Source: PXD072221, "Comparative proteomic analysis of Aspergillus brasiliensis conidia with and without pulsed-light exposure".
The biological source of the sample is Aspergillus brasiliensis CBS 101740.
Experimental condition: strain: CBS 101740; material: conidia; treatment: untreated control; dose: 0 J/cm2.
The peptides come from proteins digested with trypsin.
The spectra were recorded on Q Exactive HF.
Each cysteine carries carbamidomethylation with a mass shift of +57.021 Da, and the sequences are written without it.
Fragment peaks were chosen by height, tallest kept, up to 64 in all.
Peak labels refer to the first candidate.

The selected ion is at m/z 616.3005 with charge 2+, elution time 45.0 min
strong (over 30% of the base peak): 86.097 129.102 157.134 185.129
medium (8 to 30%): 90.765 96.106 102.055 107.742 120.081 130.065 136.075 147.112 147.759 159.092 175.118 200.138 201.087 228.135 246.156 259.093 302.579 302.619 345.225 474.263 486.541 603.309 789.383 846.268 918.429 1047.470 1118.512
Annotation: 175.118 y1 +R; 246.156 y2 +A; 345.225 y3 +V; 474.263 y4 +E; 603.309 y5 +E; 789.383 y6 +W; 918.429 y7 +E; 1047.470 y8 +E; 1118.512 y9 +A; 185.129 b2 +IA; 157.134 a2; 201.087 internal AE; 259.093 internal EE; 86.097 L/I immonium; 102.055 E immonium; 159.092 W immonium
Best match: IAEEWEEVAR (99%)
Modified residues: none; Error: -1.3 ppm; Share of listed intensity explained: 64%; Bond coverage: 9 of 9; Source protein: Hydroxybutyrate dehydrogenase (ASPBRDRAFT_183179, A0A1L9UB43); Location: 274-283; Taxon: Aspergillus brasiliensis; Observed mass: 1230.586 Da